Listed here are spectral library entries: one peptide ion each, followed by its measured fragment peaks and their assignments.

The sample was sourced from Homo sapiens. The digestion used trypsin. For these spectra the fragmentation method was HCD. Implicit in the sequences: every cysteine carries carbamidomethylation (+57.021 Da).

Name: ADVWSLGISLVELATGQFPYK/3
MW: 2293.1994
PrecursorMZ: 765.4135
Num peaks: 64
101.072 18 immonium Q
102.056 29 immonium E
120.082 100 immonium F
129.103 25 y1-H2O
130.066 6
130.087 12 y1-NH3
132.081 7
136.076 43 immonium Y
141.066 6
143.118 7 internal LG-CO
147.113 24 y1
159.079 8 a2
159.092 67 immonium W
171.114 6 internal LG
173.129 49 internal SL-CO
185.130 7 internal LA
186.089 6 internal GQ
187.072 17 b2
199.181 7
200.140 6
201.124 42 internal SL
215.139 13
226.120 6
228.135 14
229.119 20 internal VE
242.151 6
258.145 19 a3
261.157 17
286.142 19 b3
371.232 6 internal SLGI
407.230 60 y3
433.745 6
468.248 6
472.219 7 b4
525.245 6
554.305 26 y4
625.285 17
687.274 7
708.358 6
719.405 15
729.351 6 b7
737.422 15
739.379 36 y6
772.359 20
786.445 14
840.428 56 y7
842.445 14 b8
850.329 12
864.442 13
871.424 7
884.489 17
911.459 43 y8
928.452 16
929.448 18
949.404 30
986.565 15
1007.530 17 y9-NH3
1024.550 26 y9
1029.485 6
1084.601 6
1116.526 6
1135.578 12 y10-H2O
1153.606 24 y10
1252.649 14 y11
Assignment confidence: near certain, 99%